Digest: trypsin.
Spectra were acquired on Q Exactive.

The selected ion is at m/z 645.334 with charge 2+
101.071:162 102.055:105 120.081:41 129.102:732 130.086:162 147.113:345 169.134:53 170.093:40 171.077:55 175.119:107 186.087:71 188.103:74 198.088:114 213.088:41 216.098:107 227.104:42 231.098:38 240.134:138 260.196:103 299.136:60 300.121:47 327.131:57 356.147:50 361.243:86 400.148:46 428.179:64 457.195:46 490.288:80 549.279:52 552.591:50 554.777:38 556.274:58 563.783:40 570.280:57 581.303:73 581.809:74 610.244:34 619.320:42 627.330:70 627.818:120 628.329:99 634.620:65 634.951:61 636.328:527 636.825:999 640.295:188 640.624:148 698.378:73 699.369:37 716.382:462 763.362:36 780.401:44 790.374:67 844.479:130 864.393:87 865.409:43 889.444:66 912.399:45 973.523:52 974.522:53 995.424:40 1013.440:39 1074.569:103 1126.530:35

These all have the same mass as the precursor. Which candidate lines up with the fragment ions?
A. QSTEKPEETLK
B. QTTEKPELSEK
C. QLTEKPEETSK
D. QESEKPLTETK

A
Matching the b and y ions to the spectrum gives 10 for A, 2 for B, 2 for C and 2 for D.

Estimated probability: 0.99
Annotation:
- 101.071: a1
- 102.055: immonium E
- 129.102: y1-H2O
- 130.086: y1-NH3
- 147.113: y1
- 188.103: a2
- 198.088: b2-H2O
- 213.088: internal TE-H2O
- 216.098: b2
- 227.104: internal PE
- 231.098: internal TE
- 260.196: y2
- 299.136: b3-H2O
- 300.121: b3-NH3
- 356.147: internal PEE
- 361.243: y3
- 428.179: b4-H2O
- 457.195: internal PEET
- 490.288: y4
- 556.274: b5-H2O
- 570.280: internal PEETL
- 581.303: y10++
- 581.809: y10++ iso1
- 636.328: prec-H2O++
- 636.825: prec-NH3++
- 698.378: y6-H2O
- 716.382: y6
- 844.479: y7
- 912.399: b8-NH3
- 973.523: y8
- 974.522: y8 iso1
- 1013.440: b9-NH3
- 1074.569: y9
- 1126.530: b10-NH3